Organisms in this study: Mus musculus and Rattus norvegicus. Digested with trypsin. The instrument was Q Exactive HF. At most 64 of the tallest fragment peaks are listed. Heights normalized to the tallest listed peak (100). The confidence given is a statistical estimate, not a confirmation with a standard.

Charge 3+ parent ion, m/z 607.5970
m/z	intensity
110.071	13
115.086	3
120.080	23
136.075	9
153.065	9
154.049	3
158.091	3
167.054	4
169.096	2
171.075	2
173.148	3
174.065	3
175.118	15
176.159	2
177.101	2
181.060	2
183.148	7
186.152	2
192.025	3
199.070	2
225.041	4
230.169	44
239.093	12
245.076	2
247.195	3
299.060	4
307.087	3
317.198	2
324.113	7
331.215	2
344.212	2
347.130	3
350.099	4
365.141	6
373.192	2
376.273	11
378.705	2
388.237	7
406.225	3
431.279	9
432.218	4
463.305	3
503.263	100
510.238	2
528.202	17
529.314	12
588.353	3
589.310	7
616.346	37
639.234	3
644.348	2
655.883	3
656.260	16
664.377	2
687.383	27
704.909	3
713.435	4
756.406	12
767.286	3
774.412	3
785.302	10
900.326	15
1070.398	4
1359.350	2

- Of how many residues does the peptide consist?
  The peptide has 14 residues.

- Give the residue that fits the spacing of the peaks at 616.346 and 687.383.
  The difference is 71.037, which corresponds to alanine (A), residue mass 71.037.

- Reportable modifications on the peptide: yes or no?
  Yes, report a TMT 6/10/11-plex tag on the N-terminus, oxidation on M7 and methylthio (MMTS) blocking on C13.

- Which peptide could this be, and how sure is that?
  * [+229.1629]-TGDIASM[+15.9949]DEQGFC[+45.9877]R: 99%

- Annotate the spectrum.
  120.08 -> immonium F, 154.05 -> y2-NH3++, 158.09 -> y1-NH3, 175.12 -> y1, 230.17 -> tag ion, 245.08 -> internal-DE, 307.09 -> y2-NH3, 324.11 -> y2, 331.22 -> b1, 350.10 -> internal-SM[+15.9949]D, 388.24 -> b2, 503.26 -> b3, 528.20 -> y4, 588.35 -> a4, 616.35 -> b4, 639.23 -> y5-NH3, 656.26 -> y5, 687.38 -> b5, 756.41 -> b6-H2O, 767.29 -> y6-H2O, 774.41 -> b6, 785.30 -> y6, 900.33 -> y7, 1070.40 -> y9-CH4SO

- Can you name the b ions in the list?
  b1, b2, b3, b4, b5 and b6.

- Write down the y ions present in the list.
  y1, y2, y4, y5, y6 and y7.

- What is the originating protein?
  Medium-chain acyl-CoA ligase ACSF2, mitochondrial (Acsf2, Q499N5, Rattus norvegicus), residues 491 to 504 (other genes whose proteins hold it: 1).